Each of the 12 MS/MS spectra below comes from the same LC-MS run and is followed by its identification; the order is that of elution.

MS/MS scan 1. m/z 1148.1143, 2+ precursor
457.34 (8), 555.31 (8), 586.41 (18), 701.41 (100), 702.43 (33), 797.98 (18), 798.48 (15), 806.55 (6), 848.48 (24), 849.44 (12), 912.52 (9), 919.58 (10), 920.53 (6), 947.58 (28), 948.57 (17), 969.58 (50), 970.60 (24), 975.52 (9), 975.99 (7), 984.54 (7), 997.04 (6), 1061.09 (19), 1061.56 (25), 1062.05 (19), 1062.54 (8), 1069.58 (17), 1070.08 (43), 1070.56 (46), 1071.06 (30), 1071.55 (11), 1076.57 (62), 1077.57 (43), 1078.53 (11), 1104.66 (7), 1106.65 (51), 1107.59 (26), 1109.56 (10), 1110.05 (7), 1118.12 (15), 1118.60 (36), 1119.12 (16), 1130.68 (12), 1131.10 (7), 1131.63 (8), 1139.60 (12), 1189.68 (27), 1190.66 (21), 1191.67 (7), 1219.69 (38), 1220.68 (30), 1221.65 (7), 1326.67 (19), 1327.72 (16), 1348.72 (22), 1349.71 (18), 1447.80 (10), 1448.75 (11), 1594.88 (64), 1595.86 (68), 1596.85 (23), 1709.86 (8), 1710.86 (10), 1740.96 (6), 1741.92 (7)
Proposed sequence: (+229.16)-VQEDFVEIHGK(+229.16)HNER
Conf.: 0.99
Source protein: Alpha-crystallin A chain (CRYAA, P02470)
Precursor neutral mass: 2294.214 Da
Annotation: 555.31 y4 | 912.52 y5 | 969.58 y6 | 1106.65 y7 | 1219.69 y8 | 1348.72 y9 | 1447.80 y10 | 1594.88 y11 | 797.98 y11^2 | 1709.86 y12 | 457.34 b2 | 586.41 b3 | 701.41 b4 | 848.48 b5 | 947.58 b6 | 1076.57 b7 | 1189.68 b8 | 1326.67 b9 | 1740.96 b11 | 1061.09 b14^2 | 919.58 a6 | 702.43 b4 isotope | 849.44 b5 isotope | 948.57 b6 isotope | 970.60 y6 isotope | 1077.57 b7 isotope | 1107.59 y7 isotope | 1190.66 b8 isotope | 1220.68 y8 isotope | 1327.72 b9 isotope | 1349.71 y9 isotope | 1448.75 y10 isotope | 1595.86 y11 isotope | 1710.86 y12 isotope | 1741.92 b11 isotope

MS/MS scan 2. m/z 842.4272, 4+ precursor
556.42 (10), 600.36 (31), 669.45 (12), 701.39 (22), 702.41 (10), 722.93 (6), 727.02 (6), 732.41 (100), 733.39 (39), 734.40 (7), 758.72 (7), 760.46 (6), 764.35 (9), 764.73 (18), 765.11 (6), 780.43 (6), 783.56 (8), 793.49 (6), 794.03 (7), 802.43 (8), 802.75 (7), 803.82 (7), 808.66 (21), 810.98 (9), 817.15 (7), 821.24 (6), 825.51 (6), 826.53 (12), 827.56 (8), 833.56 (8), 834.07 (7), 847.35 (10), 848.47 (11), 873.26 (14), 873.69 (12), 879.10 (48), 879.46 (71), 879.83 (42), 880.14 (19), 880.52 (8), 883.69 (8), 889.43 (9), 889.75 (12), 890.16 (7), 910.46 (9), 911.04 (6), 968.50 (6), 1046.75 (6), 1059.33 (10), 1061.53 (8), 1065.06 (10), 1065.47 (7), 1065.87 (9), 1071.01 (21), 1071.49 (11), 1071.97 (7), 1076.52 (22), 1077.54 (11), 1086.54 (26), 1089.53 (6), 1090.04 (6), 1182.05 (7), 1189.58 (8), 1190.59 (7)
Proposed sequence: (+229.16)-VQEDFVEIHGK(+229.16)HNERQDDHGYISR
Conf.: 0.90
Source protein: Alpha-crystallin A chain (CRYAA, P02470)
Precursor neutral mass: 3365.680 Da
Annotation: 732.41 y6 | 847.35 y7 | 1089.53 y16^2 | 764.73 y17^3 | 889.75 y20^3 | 701.39 b4 | 848.47 b5 | 1076.52 b7 | 1189.58 b8 | 1061.53 b14^2 | 879.46 b18^3 | 1065.06 b23^3 | 702.41 b4 isotope | 733.39 y6 isotope | 1077.54 b7 isotope | 1190.59 b8 isotope

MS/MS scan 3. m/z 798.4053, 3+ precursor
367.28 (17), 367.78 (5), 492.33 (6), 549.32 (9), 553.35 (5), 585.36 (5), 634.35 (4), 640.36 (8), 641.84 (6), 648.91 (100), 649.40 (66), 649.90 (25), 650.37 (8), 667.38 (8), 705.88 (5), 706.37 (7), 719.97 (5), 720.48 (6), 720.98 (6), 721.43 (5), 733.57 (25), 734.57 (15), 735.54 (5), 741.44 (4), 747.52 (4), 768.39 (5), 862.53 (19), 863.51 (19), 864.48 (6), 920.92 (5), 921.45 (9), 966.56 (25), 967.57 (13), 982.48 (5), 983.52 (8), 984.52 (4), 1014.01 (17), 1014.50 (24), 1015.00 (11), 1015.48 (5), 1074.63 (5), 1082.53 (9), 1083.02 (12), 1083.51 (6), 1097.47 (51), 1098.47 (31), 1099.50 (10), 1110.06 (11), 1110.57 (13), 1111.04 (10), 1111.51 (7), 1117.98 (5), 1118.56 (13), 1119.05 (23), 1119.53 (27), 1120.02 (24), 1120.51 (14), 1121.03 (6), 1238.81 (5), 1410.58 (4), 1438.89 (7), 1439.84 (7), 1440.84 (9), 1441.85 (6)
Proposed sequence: (+229.16)-HWNEWDANQPQLQSVRR
Conf.: 0.99
Source protein: Beta-crystallin B3 (CRYBB3, P19141)
Precursor neutral mass: 2392.194 Da
Annotation: 983.52 y8 | 648.91 y11^2 | 921.45 y15^2 | 1014.01 y16^2 | 367.28 b1 | 553.35 b2 | 667.38 b3 | 1097.47 b6 | 549.32 b6^2 | 641.84 b8^2 | 1410.58 b9 | 705.88 b9^2 | 1110.06 b16^2 | 741.44 y6-NH3 | 966.56 y8-NH3 | 768.39 a4 | 967.57 y8-NH3 isotope | 984.52 y8 isotope | 1098.47 b6 isotope

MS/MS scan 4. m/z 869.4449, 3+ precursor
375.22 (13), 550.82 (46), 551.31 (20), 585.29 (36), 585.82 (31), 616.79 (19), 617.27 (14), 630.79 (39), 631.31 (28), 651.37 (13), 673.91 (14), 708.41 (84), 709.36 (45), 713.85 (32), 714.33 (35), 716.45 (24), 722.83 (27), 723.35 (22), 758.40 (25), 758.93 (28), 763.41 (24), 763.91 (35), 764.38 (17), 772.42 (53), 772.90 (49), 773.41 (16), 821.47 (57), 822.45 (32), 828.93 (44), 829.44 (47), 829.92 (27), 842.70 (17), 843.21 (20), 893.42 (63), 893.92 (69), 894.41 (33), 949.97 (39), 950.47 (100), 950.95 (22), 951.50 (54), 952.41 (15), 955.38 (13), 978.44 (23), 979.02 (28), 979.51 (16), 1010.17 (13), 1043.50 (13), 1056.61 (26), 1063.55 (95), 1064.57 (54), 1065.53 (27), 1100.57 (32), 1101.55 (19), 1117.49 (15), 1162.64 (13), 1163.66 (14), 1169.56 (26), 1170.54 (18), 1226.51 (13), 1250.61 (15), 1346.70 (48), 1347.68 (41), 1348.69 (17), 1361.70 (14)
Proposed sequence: (+229.16)-RHEFTAEC(+57.02)PSVLELGFETVR
Conf.: 0.90
Precursor neutral mass: 2605.313 Da
Annotation: 375.22 y3 | 651.37 y5 | 708.41 y6 | 821.47 y7 | 950.47 y8 | 1063.55 y9 | 1162.64 y10 | 1346.70 y12 | 673.91 y12^2 | 1100.57 b7 | 550.82 b7^2 | 630.79 b8^2 | 722.83 b10^2 | 772.42 b11^2 | 828.93 b12^2 | 893.92 b13^2 | 949.97 b14^2 | 713.85 b10-H2O^2 | 763.41 b11-H2O^2 | 978.44 b15^2 or y17^2 | 1043.50 b16-NH3^2 or b16-H2O^2 | 709.36 y6 isotope | 822.45 y7 isotope | 1064.57 y9 isotope | 1101.55 b7 isotope | 1347.68 y12 isotope

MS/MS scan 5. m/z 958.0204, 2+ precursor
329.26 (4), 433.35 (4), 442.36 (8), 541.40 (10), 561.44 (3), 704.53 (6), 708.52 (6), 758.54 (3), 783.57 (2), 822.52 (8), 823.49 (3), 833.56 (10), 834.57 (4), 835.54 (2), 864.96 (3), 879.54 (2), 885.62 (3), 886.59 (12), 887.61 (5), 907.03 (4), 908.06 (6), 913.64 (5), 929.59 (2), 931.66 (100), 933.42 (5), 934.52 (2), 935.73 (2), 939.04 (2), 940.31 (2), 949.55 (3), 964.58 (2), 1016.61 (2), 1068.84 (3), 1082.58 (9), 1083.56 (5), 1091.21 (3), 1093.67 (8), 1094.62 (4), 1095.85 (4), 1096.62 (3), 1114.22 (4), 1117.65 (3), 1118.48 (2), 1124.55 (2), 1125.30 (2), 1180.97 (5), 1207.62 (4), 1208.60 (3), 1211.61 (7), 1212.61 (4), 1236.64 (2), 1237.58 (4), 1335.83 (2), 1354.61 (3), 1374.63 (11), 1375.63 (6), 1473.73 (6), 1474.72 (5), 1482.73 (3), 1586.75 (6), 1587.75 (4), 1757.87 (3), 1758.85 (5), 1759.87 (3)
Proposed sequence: (+229.16)-VIVYEMENFQGK(+229.16)
Conf.: 0.99
Source protein: Beta-crystallin B3 (CRYBB3, P19141)
Precursor neutral mass: 1914.026 Da
Annotation: 433.35 y2 | 561.44 y3 | 708.52 y4 | 822.52 y5 | 1082.58 y7 | 1211.61 y8 | 1374.63 y9 | 1473.73 y10 | 1586.75 y11 | 329.26 b1 | 442.36 b2 | 541.40 b3 | 704.53 b4 | 833.56 b5 | 964.58 b6 | 1093.67 b7 | 1207.62 b8 | 1354.61 b9 | 1482.73 b10 | 823.49 y5 isotope | 834.57 b5 isotope | 1083.56 y7 isotope | 1094.62 b7 isotope | 1208.60 b8 isotope | 1212.61 y8 isotope | 1375.63 y9 isotope | 1474.72 y10 isotope | 1587.75 y11 isotope

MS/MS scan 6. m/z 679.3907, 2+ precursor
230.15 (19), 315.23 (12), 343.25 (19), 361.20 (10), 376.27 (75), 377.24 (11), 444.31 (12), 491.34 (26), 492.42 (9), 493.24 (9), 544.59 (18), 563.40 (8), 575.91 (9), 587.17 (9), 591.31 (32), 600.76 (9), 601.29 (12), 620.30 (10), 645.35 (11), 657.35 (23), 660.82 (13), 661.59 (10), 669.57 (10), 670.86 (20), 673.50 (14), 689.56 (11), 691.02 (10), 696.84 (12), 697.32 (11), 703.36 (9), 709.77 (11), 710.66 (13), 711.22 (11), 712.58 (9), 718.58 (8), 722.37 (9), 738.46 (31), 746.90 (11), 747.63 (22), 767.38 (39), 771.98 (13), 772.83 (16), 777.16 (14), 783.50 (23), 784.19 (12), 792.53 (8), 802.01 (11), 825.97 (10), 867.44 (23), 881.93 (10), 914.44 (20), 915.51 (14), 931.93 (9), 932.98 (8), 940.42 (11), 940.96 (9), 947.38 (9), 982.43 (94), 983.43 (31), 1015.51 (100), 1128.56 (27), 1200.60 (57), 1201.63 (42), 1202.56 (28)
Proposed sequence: (+229.16)-ITFFEDK(+229.16)
Conf.: 0.99
Source protein: Gamma-crystallin S (CRYGS, P06504)
Precursor neutral mass: 1356.767 Da
Annotation: 376.27 y1 | 491.34 y2 | 620.30 y3 | 767.38 y4 | 914.44 y5 | 1015.51 y6 | 343.25 b1 | 444.31 b2 | 591.31 b3 | 738.46 b4 | 867.44 b5 | 982.43 b6 | 315.23 a1 | 563.40 a3 | 377.24 y1 isotope | 492.42 y2 isotope | 915.51 y5 isotope | 983.43 b6 isotope

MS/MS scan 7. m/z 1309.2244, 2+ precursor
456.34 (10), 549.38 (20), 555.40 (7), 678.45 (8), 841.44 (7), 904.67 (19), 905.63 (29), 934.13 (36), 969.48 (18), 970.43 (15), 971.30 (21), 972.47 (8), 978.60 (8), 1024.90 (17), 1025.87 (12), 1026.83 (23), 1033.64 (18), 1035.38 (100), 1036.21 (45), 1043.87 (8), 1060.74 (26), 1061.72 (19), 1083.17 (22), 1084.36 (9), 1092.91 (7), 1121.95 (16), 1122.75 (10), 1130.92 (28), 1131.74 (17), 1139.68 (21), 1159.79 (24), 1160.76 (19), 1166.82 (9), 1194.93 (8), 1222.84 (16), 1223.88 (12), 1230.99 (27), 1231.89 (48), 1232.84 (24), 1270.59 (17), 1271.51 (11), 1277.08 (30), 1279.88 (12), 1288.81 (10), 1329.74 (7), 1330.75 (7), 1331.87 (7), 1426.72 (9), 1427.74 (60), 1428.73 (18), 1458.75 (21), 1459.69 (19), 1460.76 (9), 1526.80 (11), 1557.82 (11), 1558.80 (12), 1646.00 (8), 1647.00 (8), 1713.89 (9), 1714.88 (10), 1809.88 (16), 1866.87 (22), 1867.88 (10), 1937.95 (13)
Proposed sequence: (+229.16)-GFDEYMK(+229.16)EVGVGMALRK(+229.16)
Conf.: 0.99
Source protein: Fatty acid-binding protein 5 (FABP5, P55052)
Precursor neutral mass: 2616.434 Da
Annotation: 904.67 y6 | 1060.74 y8 | 1159.79 y9 | 1288.81 y10 | 1646.00 y11 | 1035.38 y14^2 | 1092.91 y15^2 | 549.38 b3 | 678.45 b4 | 841.44 b5 | 972.47 b6 | 1329.74 b7 | 1458.75 b8 | 1557.82 b9 | 1713.89 b11 | 1061.72 y8 isotope | 1160.76 y9 isotope | 1330.75 b7 isotope | 1459.69 b8 isotope | 1558.80 b9 isotope | 1647.00 y11 isotope | 1714.88 b11 isotope

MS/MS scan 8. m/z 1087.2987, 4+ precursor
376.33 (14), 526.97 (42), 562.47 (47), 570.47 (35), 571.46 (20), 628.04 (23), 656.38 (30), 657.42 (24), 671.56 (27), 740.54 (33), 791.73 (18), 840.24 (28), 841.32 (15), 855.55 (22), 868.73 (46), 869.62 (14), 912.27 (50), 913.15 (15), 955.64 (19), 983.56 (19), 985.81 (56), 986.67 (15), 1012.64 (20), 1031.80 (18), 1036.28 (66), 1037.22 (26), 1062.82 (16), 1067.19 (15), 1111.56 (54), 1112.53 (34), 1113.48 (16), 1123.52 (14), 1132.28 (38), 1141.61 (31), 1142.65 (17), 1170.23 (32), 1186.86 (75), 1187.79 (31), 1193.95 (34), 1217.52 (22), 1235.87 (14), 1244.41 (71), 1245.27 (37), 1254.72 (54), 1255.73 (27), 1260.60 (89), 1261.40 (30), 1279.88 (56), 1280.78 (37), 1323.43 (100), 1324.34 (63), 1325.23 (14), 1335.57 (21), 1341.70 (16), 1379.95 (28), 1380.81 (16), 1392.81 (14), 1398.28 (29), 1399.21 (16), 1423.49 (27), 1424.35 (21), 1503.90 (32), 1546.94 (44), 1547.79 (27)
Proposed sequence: (+229.16)-LPSNVDQSALSC(+57.02)SLSADGMLTFSGPK(+229.16)IPSGVDAGHSER
Conf.: 0.99
Source protein: Alpha-crystallin A chain (CRYAA, P02470)
Precursor neutral mass: 4345.166 Da
Annotation: 656.38 y6 | 1111.56 y11 | 840.24 y14^2 | 868.73 y15^2 | 912.27 y16^2 | 985.81 y17^2 | 1036.28 y18^2 | 1186.86 y21^2 | 1244.41 y22^2 | 1279.88 y23^2 | 1323.43 y24^2 | 1379.95 y25^2 | 1423.49 y26^2 | 1546.94 y28^2 | 1031.80 y28^3 | 1335.57 y37^3 | 740.54 b5 | 855.55 b6 | 983.56 b7 | 1141.61 b9 | 1254.72 b10 | 628.04 b10^2 | 1341.70 b11 | 671.56 b11^2 | 791.73 y21^3 or y13^2 | 1112.53 y11 isotope | 1142.65 b9 isotope | 1255.73 b10 isotope

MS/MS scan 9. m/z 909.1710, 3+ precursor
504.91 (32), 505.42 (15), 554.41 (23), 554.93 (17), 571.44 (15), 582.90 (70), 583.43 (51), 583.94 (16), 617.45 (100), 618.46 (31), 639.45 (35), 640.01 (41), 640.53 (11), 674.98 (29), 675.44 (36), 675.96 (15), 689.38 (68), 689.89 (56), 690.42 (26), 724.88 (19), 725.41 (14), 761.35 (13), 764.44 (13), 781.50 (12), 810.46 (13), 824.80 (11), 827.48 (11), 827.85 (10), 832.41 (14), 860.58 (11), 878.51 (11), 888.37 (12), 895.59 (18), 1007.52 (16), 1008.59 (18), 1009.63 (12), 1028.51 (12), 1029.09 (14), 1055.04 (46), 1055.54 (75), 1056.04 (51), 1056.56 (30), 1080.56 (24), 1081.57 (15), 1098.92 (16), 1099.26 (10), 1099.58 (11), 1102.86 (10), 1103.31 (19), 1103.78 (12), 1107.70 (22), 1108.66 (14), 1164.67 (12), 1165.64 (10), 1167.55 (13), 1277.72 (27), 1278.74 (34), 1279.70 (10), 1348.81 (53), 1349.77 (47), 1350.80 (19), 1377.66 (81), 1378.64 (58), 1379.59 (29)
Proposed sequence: (+229.16)-LDLPINIVGLAPLC(+57.02)ENM(+15.99)PSGK(+229.16)
Conf.: 0.99
Source protein: Cytosol aminopeptidase (LAP3, P00727)
Precursor neutral mass: 2724.491 Da
Annotation: 617.45 y4 | 764.44 y5 | 878.51 y6 | 1007.52 y7 | 1167.55 y8 | 1377.66 y10 | 689.38 y10^2 | 724.88 y11^2 | 571.44 b3 | 895.59 b6 | 1008.59 b7 | 1107.70 b8 | 1164.67 b9 | 1277.72 b10 | 639.45 b10^2 | 1348.81 b11 | 674.98 b11^2 | 1055.54 b17^2 | 1103.78 b18^2 | 781.50 b5 or y12^2 | 618.46 y4 isotope | 1009.63 b7 isotope | 1108.66 b8 isotope | 1165.64 b9 isotope | 1349.77 b11 isotope | 1378.64 y10 isotope

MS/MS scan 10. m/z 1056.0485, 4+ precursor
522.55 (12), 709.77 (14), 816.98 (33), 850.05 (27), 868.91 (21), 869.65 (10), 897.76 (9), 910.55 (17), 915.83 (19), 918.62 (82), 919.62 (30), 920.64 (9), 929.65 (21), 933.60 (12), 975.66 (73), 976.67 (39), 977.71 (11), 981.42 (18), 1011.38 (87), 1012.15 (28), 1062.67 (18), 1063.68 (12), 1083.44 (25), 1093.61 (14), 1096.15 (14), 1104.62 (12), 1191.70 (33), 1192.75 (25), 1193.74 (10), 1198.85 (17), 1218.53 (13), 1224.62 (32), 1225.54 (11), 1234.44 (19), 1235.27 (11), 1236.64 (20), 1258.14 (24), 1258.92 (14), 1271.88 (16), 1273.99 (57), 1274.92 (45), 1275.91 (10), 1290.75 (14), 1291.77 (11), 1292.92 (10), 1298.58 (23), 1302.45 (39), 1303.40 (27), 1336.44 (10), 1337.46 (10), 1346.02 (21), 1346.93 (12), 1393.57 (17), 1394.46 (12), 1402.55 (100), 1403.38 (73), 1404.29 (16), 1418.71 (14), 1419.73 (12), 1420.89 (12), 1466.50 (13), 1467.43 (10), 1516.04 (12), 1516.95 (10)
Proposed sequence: (+229.16)-C(+57.02)ELTAEC(+57.02)PNLTESLLEK(+229.16)VGSIQVESGPWLAFER
Conf.: 0.90
Source protein: Beta-crystallin B3 (CRYBB3, P19141)
Precursor neutral mass: 4220.165 Da
Annotation: 522.55 y4 | 918.62 y7 | 975.66 y8 | 1062.67 y9 | 1191.70 y10 | 1290.75 y11 | 1418.71 y12 | 1011.38 y25^3 | 933.60 b6 | 1093.61 b7 | 1224.62 b17^2 | 1273.99 b18^2 | 1302.45 b19^2 | 1346.02 b20^2 | 1402.55 b21^2 | 1466.50 b22^2 | 1516.04 b23^2 | 919.62 y7 isotope | 976.67 y8 isotope | 1063.68 y9 isotope | 1192.75 y10 isotope | 1291.77 y11 isotope | 1419.73 y12 isotope

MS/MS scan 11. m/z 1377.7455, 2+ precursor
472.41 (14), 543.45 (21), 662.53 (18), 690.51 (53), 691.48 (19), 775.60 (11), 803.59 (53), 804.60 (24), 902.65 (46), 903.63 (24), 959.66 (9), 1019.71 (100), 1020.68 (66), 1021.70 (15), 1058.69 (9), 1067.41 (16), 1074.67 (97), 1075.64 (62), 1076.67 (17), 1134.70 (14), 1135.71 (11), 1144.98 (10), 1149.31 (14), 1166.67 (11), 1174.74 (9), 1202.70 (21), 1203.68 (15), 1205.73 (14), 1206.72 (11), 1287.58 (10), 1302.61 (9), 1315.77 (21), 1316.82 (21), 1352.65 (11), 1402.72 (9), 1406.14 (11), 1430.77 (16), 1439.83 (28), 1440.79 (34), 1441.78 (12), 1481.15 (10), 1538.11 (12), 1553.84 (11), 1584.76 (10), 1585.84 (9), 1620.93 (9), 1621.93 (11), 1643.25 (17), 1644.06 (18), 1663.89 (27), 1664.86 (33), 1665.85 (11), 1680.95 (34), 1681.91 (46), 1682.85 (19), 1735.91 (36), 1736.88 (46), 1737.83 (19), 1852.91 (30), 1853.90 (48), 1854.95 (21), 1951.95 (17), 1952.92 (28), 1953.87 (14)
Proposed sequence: (+229.16)-GGQAFIVGDQISFADYNLLDLLR
Conf.: 0.90
Precursor neutral mass: 2753.476 Da
Annotation: 1019.71 y8 | 1134.70 y9 | 1205.73 y10 | 1352.65 y11 | 1439.83 y12 | 1680.95 y14 | 1852.91 y16 | 1951.95 y17 | 472.41 b3 | 543.45 b4 | 690.51 b5 | 803.59 b6 | 902.65 b7 | 959.66 b8 | 1074.67 b9 | 1202.70 b10 | 1315.77 b11 | 1402.72 b12 | 1620.93 b14 | 1735.91 b15 | 662.53 a5 | 775.60 a6 | 1174.74 a10 | 691.48 b5 isotope | 804.60 b6 isotope | 903.63 b7 isotope | 1020.68 y8 isotope | 1075.64 b9 isotope | 1135.71 y9 isotope | 1203.68 b10 isotope | 1206.72 y10 isotope | 1316.82 b11 isotope | 1736.88 b15 isotope

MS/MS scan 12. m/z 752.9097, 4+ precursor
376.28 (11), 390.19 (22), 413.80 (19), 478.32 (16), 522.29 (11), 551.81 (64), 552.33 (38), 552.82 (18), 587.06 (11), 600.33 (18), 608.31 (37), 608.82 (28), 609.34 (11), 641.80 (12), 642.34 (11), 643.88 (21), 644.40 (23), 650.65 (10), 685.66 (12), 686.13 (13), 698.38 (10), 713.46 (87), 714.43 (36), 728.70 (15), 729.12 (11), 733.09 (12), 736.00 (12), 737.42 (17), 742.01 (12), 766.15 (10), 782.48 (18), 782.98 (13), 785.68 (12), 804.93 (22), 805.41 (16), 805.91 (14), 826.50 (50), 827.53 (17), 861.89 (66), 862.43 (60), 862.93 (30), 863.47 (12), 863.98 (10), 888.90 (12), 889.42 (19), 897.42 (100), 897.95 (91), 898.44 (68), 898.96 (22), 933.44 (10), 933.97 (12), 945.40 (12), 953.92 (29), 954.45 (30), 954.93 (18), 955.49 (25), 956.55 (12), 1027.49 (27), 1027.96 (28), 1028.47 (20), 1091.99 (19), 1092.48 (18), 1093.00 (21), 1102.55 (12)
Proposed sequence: (+229.16)-GVDVIIEM(+15.99)LANVNLSNDLNLLSHGGR
Conf.: 0.90
Source protein: Zeta-crystallin (CRYZ, O97764)
Precursor neutral mass: 3007.610 Da
Annotation: 698.38 y13^2 | 804.93 y15^2 | 861.89 y16^2 | 897.42 y17^2 | 953.92 y18^2 | 1027.49 y19^2 | 1091.99 y20^2 | 600.33 b4 | 713.46 b5 | 826.50 b6 | 1102.55 b8 | 608.31 b9^2 or y6-H2O | 714.43 b5 isotope | 827.53 b6 isotope

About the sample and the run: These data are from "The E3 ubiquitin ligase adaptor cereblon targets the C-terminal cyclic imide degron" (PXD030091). The study's record names Homo sapiens and Bos taurus. The study maps C-terminal cyclic imide post-translational modifications in proteins and tests whether the E3 ligase adaptor cereblon recognises them as degrons. Proteomes of tissues (red blood cells, bovine lens) and human cell lines were profiled by TMT-labelled quantitative proteomics to see how cereblon regulates these modifications globally. Cleavage enzyme: trypsin. The instrument was Orbitrap Fusion Lumos, and the fragmentation method was CID. Fragment masses are of low resolution, good to about 0.5 m/z.